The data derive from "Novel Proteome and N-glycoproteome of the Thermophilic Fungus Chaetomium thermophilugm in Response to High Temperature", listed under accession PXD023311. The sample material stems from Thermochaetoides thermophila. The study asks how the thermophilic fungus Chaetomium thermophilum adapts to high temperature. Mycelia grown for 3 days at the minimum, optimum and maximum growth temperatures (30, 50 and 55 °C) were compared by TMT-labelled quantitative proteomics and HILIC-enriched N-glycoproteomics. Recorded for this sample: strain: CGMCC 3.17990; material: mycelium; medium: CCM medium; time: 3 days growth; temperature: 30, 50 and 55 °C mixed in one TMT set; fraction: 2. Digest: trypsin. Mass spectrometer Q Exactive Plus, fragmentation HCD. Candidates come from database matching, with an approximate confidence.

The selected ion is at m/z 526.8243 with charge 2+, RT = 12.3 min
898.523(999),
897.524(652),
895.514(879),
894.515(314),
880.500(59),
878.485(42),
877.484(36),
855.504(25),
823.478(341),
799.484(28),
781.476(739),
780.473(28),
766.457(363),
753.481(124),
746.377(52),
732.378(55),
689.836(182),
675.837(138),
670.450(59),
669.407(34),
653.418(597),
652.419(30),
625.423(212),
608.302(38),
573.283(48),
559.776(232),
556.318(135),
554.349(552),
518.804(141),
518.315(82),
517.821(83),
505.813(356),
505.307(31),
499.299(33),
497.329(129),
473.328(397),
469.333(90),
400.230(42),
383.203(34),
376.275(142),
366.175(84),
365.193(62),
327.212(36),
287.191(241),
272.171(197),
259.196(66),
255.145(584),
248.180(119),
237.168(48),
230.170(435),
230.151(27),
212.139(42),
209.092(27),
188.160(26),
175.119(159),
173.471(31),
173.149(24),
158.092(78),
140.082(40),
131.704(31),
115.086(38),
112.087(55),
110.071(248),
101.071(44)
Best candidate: (tmt)-GPIGVQPR
Est. probability: 0.99
Also possible: none
Molecular formula: C44[13C]4H82N13[15N]O12 | Precursor mass error: -0.1 ppm | Intensity explained: 45% | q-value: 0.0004 | Protein's organism: Chaetomium thermophilum | Order not shown by the fragments: none
Assigned peaks: b6 = 781.476, b5 = 653.418, y2-17 = 255.145, b4 = 554.349, intact tag = 230.170, y7 = 766.457, b1 = 287.191, a5 = 625.423, y2 = 272.171, y1 = 175.119, y5 = 556.318, b3 = 497.329, a6 = 753.481, a3 = 469.333, precursor-18^2+ = 517.821, precursor-17^2+ = 518.315, y1-17 = 158.092, a1 = 259.196, imm. R-17 = 112.087, imm. Q = 101.071, y3 = 400.230, y6 = 669.407, y3-17 = 383.203, y4 = 499.299